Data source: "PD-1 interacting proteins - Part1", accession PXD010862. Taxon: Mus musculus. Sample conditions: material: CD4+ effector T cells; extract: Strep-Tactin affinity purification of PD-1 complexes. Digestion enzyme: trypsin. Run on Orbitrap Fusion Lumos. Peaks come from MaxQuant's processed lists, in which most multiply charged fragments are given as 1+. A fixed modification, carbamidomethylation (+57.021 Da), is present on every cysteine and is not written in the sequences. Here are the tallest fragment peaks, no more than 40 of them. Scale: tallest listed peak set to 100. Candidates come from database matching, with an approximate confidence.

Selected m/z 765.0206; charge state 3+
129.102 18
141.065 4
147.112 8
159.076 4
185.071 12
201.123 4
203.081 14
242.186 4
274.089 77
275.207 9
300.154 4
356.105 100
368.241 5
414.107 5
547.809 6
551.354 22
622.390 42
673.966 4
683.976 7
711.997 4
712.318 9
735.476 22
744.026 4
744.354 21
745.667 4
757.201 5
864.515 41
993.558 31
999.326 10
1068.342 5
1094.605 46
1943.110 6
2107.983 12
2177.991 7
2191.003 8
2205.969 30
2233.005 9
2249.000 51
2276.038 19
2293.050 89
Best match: ADLEM(+15.99)QIESLTEELAYLKK + an iron(III) ion in place of three protons (+52.911 Da) (site open) 0.90
Precursor neutral mass: 2292.040 Da
Labelled peaks:
129.102 18 y1-18
141.065 4 none
147.112 8 y1
159.076 4 a2
185.071 12 none
201.123 4 none
203.081 14 none
242.186 4 none
274.089 77 none
275.207 9 y2
300.154 4 b3
356.105 100 none
368.241 5 y6^2
414.107 5 none
547.809 6 y9^2
551.354 22 y4
622.390 42 y5
673.966 4 none
683.976 7 none
711.997 4 none
712.318 9 none
735.476 22 y6
744.026 4 none
744.354 21 none
745.667 4 none
757.201 5 b6
864.515 41 y7
993.558 31 y8
999.326 10 b8
1068.342 5 b9-18
1094.605 46 y9
1943.110 6 none
2107.983 12 none
2177.991 7 none
2191.003 8 none
2205.969 30 none
2233.005 9 none
2249.000 51 none
2276.038 19 none
2293.050 89 parent